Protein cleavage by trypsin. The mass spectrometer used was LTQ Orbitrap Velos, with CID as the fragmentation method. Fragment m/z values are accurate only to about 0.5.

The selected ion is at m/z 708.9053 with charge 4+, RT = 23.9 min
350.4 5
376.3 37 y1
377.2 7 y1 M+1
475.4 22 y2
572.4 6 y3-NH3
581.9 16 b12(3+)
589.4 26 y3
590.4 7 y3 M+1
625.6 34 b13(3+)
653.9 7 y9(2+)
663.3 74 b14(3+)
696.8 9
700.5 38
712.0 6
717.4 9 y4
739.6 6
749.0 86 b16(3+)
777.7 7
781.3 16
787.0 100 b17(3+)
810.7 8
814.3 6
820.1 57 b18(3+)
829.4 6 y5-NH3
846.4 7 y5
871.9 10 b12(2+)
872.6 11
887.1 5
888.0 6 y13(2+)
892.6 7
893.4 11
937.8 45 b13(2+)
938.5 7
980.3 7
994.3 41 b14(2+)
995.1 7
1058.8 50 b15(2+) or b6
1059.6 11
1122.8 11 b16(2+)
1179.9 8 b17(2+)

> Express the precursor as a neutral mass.
Neutral mass = 4 × (m/z − 1.00728) = 2831.592 Da.

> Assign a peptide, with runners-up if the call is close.
[TMT6plex]-SK[TMT6plex]PVTSRPQSSEMLEQNVK[TMT6plex] (99%)